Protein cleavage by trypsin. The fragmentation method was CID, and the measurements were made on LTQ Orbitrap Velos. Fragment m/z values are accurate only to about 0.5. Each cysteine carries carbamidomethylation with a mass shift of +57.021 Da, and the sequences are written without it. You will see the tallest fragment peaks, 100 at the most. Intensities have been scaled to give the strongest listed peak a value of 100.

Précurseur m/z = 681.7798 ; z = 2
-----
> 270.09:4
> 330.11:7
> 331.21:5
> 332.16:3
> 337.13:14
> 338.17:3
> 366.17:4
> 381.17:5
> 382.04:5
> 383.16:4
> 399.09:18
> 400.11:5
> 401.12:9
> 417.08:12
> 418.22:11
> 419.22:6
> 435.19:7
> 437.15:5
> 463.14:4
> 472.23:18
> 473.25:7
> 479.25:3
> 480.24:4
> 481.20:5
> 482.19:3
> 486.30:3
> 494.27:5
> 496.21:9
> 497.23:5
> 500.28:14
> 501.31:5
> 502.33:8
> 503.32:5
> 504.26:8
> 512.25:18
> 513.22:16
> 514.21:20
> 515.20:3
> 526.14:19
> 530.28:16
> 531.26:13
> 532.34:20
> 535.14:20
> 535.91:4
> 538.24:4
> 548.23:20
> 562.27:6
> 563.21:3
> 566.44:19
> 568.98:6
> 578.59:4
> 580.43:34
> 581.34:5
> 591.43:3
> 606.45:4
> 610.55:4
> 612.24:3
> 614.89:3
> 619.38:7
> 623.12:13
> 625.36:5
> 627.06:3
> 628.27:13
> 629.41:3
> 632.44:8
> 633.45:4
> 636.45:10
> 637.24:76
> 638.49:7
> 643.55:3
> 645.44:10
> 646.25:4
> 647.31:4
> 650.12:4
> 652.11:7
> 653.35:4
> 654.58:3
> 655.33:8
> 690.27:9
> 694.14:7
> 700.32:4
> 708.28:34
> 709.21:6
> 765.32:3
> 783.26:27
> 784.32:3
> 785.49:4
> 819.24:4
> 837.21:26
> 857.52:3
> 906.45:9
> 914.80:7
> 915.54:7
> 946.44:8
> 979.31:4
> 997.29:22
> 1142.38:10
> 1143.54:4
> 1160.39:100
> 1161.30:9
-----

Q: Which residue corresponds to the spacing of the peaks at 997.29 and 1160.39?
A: Gap: 163.10 | Match: tyrosine (Y) | Residue mass: 163.06

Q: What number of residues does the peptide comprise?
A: Residues: 11.

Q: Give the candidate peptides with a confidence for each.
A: SVDDYQECYLA [0.99]

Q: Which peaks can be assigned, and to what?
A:
| m/z | ion |
|---|---|
| 366.17 | y3 |
| 399.09 | b4-18 |
| 417.08 | b4 |
| 526.14 | y4 |
| 655.33 | y5 |
| 690.27 | b6-18 |
| 708.28 | b6 |
| 709.21 | b6 13C |
| 765.32 | y6-18 |
| 783.26 | y6 |
| 784.32 | y6 13C |
| 819.24 | b7-18 |
| 837.21 | b7 |
| 946.44 | y7 |
| 979.31 | b8-18 |
| 997.29 | b8 |
| 1142.38 | b9-18 |
| 1143.54 | b9-18 13C |
| 1160.39 | b9 |
| 1161.30 | b9 13C |

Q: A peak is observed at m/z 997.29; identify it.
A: That peak, m/z 997.29, is b8: the first 8 residues (SVDDYQEC), charge 1+.

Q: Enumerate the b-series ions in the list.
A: b4, b6, b7, b8 and b9.

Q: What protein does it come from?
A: Serotransferrin (TF, Q29443, Bos taurus), residues 257 to 267.

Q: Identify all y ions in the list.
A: y3, y4, y5, y6 and y7.